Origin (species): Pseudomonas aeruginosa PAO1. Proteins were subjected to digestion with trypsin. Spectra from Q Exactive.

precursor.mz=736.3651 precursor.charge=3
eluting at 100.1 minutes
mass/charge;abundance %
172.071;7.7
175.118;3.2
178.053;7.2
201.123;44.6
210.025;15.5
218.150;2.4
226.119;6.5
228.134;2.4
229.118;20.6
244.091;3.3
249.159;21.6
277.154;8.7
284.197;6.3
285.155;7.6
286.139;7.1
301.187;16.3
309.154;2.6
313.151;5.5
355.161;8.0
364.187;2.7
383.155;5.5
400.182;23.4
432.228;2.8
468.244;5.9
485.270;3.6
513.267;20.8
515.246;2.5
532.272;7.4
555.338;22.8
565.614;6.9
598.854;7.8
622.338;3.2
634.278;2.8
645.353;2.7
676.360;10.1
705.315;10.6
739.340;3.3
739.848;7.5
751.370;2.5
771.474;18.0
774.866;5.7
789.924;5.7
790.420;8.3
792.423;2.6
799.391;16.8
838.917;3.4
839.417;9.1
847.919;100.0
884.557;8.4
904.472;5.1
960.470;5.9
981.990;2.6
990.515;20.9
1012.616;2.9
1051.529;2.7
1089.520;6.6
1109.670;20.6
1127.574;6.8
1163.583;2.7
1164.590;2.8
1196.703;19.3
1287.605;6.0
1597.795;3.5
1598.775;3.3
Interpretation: DLGNLPPNVC(cam)HPTFLGEQAK [highly likely, 90%]
Modifications: carbamidomethylation on C10 | Precursor mass error: -4.8 ppm | Backbone bonds with an ion: 12 of 19 | From protein: Cytosol aminopeptidase (pepA, O68822) | Taxon: Pseudomonas aeruginosa | Precursor neutral mass: 2206.073 Da
Assigned peaks: 172.07 is int GN; 201.12 is a2; 218.15 is y2; 228.13 is int NL; 229.12 is b2; 285.16 is int LGN; 286.14 is b3; 309.15 is int PPN; 383.16 is b4-NH3; 400.18 is b4; 485.27 is a5; 513.27 is b5; 515.25 is y5-NH3; 532.27 is y5; 645.35 is y6; 705.32 is int PPNVC(cam)H; 792.42 is y7; 799.39 is y14^2+; 838.92 is y15-H2O^2+; 847.92 is y15^2+; 990.52 is y9; 1127.57 is y10; 1287.61 is y11
Probably mixed in: YISPQIAQQLALK, 2+, precursor 736.93. Ions: 277.15 is b2; 364.19 is b3; 771.47 is y7; 884.56 is y8; 1012.62 is y9; 1109.67 is y10; 1196.70 is y11